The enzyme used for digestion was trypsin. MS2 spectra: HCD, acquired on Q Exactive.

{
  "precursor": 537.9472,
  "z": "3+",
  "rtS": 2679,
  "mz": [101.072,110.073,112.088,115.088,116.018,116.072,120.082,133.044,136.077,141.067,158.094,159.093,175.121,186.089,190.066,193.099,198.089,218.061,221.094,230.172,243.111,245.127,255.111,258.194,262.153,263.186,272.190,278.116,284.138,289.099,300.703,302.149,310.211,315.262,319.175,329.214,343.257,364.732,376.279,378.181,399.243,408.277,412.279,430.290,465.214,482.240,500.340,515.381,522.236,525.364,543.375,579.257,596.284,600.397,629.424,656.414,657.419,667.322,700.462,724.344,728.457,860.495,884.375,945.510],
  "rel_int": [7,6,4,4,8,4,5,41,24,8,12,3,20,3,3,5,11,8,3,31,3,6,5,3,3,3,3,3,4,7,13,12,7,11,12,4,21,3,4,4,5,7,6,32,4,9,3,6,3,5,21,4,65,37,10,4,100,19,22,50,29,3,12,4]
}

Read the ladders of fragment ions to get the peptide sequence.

Neutral precursor mass: 1610.820 Da, from m/z 537.9472 at charge 3+.

y series from the C-terminal end, starting value H2O + H+ (19.018):
y1 175.121: +156.103 = R
y2 262.153: +87.032 = S
y3 319.175: +57.022 = G
y4 482.240: +163.065 = Y
y(n) 596.284: +114.044 = maybe N, or G + G
y(n) 667.322: +71.038 = A
y(n) 724.344: +57.022 = G
y(n) 884.375: +160.031 = C(+57.02)
Between the last y ion and the whole peptide (MH+): 727.45 = a gap of unknown composition

In the b series, reading runs from the N-terminus and begins at a proton (1.007):
b1 343.257: +342.250 = L/I with the terminal +229.16
b2 430.290: +87.033 = S
b3 543.375: +113.085 = L/I
b4 600.397: +57.022 = G
b5 657.419: +57.022 = G
b6 728.457: +71.038 = A
b8 945.510: +217.053 = a mass that would fit C(+57.02) + G

These singly charged ions give only part of the sequence: (tmt)-LSLGGAC(cam)GA{114.044}YGSR. Each L may be isoleucine.

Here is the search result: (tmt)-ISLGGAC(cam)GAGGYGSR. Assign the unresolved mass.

Gap 114.044 -> GG (114.043)
Whole peptide: calculated 1610.804 Da, measured 1610.820.

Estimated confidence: secure
Annotation:
ion	m/z
Imm-R-17	112.088
Imm-C(cam)	133.044
Imm-Y	136.077
y1-17	158.094
y1	175.121
internal GGA	186.089
internal C(cam)G-28	190.066
internal GY-28	193.099
internal C(cam)G	218.061
internal GY	221.094
intact tag	230.172
internal GAGG	243.111
y2-17	245.127
y2	262.153
internal GGY	278.116
internal GAC(cam)	289.099
y3-17	302.149
a1	315.262
y3	319.175
b1	343.257
b2-18	412.279
b2	430.290
y4-17	465.214
y4	482.240
a3	515.381
y5-17	522.236
b3-18	525.364
b3	543.375
y6-17	579.257
y6	596.284
b4	600.397
a5	629.424
b5	657.419
y7	667.322
a6	700.462
y8	724.344
b6	728.457
y9	884.375
b8	945.510